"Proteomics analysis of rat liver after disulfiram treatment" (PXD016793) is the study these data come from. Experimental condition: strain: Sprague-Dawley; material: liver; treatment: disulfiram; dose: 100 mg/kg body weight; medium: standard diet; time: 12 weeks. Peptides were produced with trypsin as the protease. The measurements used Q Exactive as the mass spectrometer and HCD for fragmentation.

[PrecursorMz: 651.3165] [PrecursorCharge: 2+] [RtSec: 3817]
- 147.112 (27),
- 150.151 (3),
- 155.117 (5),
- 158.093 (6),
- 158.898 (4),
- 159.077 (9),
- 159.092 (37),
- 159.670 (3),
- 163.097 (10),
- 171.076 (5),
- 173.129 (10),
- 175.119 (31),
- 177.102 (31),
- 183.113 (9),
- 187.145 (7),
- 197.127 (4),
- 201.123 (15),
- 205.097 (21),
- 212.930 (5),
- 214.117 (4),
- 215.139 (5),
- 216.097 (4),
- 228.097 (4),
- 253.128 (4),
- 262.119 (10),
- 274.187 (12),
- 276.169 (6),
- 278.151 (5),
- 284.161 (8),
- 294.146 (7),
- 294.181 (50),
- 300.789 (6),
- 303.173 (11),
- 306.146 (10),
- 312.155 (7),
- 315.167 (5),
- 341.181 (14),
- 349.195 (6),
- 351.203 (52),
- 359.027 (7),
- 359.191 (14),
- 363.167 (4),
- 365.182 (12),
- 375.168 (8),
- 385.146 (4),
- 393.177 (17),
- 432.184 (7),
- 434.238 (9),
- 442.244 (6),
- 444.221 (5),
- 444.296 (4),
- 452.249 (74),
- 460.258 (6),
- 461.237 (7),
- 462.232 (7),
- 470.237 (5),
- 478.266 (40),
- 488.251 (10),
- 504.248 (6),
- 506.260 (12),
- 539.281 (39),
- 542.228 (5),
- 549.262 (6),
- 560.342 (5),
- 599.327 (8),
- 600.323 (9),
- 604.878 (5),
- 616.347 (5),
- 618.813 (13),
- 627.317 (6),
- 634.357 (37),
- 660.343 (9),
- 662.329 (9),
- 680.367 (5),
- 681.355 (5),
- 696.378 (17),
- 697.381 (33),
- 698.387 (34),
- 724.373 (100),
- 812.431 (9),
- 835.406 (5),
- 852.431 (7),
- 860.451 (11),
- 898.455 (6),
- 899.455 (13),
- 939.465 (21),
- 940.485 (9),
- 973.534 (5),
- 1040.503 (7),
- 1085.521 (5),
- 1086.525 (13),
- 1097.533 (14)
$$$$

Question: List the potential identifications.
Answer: GFGTSQPSHEVR [firm]

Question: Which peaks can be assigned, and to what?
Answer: y1 at 175.119, y2 at 274.187, y5 at 627.317, y6 at 724.373, y7 at 852.431, y8 at 939.465, y8 2+ at 470.237, y9 at 1040.503, y10 at 1097.533, b2 at 205.097, b3 at 262.119, b4 at 363.167, y1-NH3 at 158.093, y7-NH3 at 835.406, b5-H2O at 432.184, a2 at 177.102, internal FGT at 306.146, internal FGTS at 393.177

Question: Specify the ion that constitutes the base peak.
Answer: The signal at m/z 724.373 is annotated y6: the last 6 residues (PSHEVR), charge 1+.

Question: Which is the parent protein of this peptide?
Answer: Sterol 12-alpha hydroxylase (Q9WTN7), residues 479 to 490; the same sequence is also encoded elsewhere (other genes: 1).